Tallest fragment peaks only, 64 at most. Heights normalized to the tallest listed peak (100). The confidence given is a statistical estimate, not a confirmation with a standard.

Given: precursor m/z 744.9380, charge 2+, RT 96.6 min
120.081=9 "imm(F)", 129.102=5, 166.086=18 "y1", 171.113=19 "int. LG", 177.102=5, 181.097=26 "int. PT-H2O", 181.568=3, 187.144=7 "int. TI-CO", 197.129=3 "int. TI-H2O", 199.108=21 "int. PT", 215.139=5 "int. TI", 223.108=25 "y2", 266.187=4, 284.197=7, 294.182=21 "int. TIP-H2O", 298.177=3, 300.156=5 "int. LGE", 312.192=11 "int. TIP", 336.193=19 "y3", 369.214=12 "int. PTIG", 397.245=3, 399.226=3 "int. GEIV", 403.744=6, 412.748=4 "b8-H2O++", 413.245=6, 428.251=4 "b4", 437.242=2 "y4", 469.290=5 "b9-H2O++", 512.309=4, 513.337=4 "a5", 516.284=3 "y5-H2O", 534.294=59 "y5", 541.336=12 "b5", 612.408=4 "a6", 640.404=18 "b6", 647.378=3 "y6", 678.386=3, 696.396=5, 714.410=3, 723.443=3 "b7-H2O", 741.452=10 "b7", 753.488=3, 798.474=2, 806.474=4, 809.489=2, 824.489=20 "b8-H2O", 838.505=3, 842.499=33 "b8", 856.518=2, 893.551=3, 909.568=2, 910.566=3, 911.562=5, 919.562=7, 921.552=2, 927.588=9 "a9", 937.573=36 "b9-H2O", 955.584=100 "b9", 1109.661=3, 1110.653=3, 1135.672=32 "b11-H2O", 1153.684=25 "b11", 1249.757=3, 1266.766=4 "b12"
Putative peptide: KLGEIVTTIPTIGF 99%
PTMs: none
Elemental formula: C70H117N15O20
Monoisotopic mass: 1487.8599 Da
Cleavages seen: 10 of 13
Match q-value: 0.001
Observed mass: 1487.861 Da
Residues the ladder does not order: K1-E4

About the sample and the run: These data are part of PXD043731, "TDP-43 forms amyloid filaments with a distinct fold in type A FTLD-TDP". This sample is of Homo sapiens origin. Digestion enzyme: chymotrypsin. Setup: Orbitrap Eclipse, HCD.